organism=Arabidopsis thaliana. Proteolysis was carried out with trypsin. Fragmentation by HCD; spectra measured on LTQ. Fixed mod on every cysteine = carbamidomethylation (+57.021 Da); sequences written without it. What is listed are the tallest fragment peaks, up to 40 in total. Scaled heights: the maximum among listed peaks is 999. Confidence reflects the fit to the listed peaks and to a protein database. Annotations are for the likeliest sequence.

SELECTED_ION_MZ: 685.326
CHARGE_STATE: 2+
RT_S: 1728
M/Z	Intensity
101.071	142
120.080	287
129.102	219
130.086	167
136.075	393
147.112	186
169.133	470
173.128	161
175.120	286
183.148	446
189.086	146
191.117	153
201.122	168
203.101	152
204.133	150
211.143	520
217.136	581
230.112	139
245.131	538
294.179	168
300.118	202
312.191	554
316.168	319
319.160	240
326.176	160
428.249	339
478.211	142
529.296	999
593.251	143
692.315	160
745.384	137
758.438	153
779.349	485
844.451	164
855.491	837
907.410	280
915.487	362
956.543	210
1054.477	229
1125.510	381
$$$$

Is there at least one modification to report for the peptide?
None.

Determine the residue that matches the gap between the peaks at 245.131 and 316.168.
The observed gap, 71.037, agrees with the residue mass of alanine (A), 71.037.

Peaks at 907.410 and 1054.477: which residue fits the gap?
They sit 147.067 apart, and that matches phenylalanine (F) (residue mass 147.068).

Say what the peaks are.
y1 +R: 175.120
y5: 593.251
y6 +V: 692.315
y7 +S: 779.349
y8 +Q: 907.410
y9 +F: 1054.477
y10 +A: 1125.510
b2 +LM: 245.131
b3 +A: 316.168
a2: 217.136
int(MAFQ): 478.211
Imm-Q: 101.071
Imm-F: 120.080

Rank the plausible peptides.
LMAFQSVDDSTR (99%)

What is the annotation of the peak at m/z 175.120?
m/z 175.120 is assigned as y1, that is, the last residue (R), charge 1+.

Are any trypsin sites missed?
Missed cleavages: none.

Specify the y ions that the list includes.
y1, y5, y6, y7, y8, y9 and y10.